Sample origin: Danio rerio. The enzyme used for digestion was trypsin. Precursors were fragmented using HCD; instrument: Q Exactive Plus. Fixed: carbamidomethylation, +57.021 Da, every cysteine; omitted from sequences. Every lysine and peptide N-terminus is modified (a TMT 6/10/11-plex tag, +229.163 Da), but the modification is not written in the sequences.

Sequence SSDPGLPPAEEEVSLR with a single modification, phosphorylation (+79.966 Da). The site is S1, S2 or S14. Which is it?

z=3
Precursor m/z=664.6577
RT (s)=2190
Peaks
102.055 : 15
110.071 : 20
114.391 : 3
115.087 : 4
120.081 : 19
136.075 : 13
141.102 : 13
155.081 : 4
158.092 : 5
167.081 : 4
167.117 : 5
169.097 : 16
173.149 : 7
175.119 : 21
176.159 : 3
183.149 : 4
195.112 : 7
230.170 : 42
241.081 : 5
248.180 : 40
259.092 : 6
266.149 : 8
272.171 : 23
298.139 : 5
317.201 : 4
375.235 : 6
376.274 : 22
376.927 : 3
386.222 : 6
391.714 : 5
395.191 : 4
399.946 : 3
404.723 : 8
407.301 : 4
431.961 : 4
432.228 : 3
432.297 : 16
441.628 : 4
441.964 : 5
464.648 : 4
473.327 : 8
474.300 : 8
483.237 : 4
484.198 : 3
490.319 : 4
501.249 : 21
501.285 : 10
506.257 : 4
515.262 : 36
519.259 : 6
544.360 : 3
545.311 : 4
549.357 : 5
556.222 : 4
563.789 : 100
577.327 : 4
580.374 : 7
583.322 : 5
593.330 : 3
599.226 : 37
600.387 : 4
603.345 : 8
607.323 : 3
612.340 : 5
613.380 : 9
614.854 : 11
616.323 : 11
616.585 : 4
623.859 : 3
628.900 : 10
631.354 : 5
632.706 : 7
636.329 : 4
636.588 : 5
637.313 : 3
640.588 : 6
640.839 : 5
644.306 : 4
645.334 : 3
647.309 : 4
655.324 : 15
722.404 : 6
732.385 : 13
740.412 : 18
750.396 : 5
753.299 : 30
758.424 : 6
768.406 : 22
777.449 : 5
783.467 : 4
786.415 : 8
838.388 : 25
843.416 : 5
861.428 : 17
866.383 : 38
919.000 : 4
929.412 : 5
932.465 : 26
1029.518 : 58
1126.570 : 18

With the modification on S2 there is a fit to b1+ at 317.201 and y15++ at 838.388; with it on S1 there is not. Localization to S2 is in line with y10++ at 563.789, b6+ at 866.383 and y9+ at 1029.518; localization to S14 is not. The site is S2: SS(ph)DPGLPPAEEEVSLR.

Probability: 0.95
Fragment assignments:
- 175.119: y1+ +R
- 375.235: y3+ +SL
- 474.300: y4+ +V
- 603.345: y5+ +E
- 732.385: y6+ +E
- 861.428: y7+ +E
- 932.465: y8+ +A
- 1029.518: y9+ +P
- 515.262: y9++
- 1126.570: y10+ +P
- 563.789: y10++
- 838.388: y15++
- 317.201: b1+ +S
- 484.198: b2+ +S(ph)
- 599.226: b3+ +D
- 753.299: b5+ +PG
- 866.383: b6+ +L
- 158.092: y1-NH3+
- 843.416: y7-H2O+
- 506.257: y9-H2O++
- 386.222: b2-H3PO4+
- 501.249: b3-H3PO4+
- 655.324: b5-H3PO4+
- 768.406: b6-H3PO4+
- 141.102: internal PA-CO
- 155.081: internal PG
- 167.117: internal PP-CO
- 169.097: internal PA
- 195.112: internal PP
- 241.081: internal EE-H2O
- 259.092: internal EE
- 266.149: internal PPA
- 298.139: internal PAE
- 395.191: internal PPAE
- 556.222: internal PAEEE
- 102.055: Imm-E
- 230.170: intact tag